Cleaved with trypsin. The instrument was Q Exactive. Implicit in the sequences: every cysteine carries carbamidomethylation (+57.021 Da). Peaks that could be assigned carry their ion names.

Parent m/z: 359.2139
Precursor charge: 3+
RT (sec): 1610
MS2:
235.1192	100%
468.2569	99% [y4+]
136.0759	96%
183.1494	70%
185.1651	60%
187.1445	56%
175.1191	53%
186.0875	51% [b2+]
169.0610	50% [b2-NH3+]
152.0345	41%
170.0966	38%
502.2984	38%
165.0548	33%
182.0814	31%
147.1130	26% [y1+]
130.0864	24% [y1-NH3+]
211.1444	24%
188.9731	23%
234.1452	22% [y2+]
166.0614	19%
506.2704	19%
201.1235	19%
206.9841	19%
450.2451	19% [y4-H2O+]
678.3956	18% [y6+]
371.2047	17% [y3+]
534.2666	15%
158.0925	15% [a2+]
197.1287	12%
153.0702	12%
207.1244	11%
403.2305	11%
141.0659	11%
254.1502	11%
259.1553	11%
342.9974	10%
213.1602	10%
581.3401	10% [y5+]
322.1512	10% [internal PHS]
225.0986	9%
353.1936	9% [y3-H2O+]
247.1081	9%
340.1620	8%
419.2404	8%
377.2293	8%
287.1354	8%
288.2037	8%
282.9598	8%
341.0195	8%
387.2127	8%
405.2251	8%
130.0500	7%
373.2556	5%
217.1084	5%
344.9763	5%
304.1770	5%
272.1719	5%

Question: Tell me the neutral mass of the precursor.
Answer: Neutral mass = 3 × (m/z − 1.00728) = 1074.620 Da.

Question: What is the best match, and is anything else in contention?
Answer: GQLVPLPHSK [0.99]

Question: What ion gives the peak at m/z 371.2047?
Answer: m/z 371.2047 is assigned as y3+, that is, the last 3 residues (HSK), charge 1+.

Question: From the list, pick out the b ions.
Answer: b2.